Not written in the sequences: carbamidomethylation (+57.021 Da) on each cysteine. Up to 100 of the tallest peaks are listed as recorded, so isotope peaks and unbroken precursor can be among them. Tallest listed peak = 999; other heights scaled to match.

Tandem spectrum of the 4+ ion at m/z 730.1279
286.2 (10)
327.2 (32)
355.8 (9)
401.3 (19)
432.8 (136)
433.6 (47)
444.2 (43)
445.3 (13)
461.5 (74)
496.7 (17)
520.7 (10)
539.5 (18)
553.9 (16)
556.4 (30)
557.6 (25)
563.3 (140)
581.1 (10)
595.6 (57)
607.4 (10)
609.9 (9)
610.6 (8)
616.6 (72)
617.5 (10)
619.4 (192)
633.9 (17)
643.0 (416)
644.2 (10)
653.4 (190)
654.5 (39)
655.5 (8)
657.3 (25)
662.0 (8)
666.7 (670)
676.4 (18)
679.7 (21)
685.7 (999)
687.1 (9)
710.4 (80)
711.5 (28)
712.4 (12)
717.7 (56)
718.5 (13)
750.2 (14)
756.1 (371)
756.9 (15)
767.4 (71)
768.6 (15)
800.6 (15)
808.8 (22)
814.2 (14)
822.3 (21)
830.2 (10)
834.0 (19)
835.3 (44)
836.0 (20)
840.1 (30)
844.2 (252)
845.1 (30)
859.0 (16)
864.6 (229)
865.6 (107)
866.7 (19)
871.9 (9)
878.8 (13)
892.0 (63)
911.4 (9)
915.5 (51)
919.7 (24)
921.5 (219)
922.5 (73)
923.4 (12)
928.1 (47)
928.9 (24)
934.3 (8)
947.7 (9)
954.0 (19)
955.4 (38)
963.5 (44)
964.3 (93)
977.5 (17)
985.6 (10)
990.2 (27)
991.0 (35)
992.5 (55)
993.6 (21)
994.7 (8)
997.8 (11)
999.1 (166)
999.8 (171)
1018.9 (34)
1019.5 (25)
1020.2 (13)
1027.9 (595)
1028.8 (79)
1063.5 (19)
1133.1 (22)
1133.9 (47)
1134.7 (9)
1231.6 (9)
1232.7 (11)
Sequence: REDRPTGPRPGGAGGPGAPAAAGPGGPPNVAR, probability 99%
Modifications: none
Chemical formula: C122H197N45O39
Theoretical neutral mass: 2916.4815 Da
Share of listed intensity explained: 68%
Backbone bonds with an ion: 9 of 31
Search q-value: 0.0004
Neutral mass: 2916.482 Da
Fragment ions:
ion	m/z
y9^2	432.8
y5	556.4
b18^3	563.3
y14^2	616.6
b20^3	619.4
b21^3	643.0
y6	653.4
b22^3	666.7
b23^3	685.7
y7	710.4
y7 13C	711.5
y8	767.4
y8 13C	768.6
b18^2	844.2
y9	864.6
y9 13C	865.6
y10	921.5
y10 13C	922.5
b20^2	928.1
b21^2	963.5
y11	992.5
y11 13C	993.6
b22^2	999.1
b23^2	1027.9

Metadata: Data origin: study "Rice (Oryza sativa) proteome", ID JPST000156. Source organism: Oryza sativa. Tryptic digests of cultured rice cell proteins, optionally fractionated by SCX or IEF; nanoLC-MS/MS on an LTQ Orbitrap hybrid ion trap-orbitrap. Recorded for this sample: material: undifferentiated cultured cells; extract: tryptic digest. The peptides come from proteins digested with trypsin. Spectra from LTQ Orbitrap. Fragment masses are of low resolution, good to about 0.5 m/z.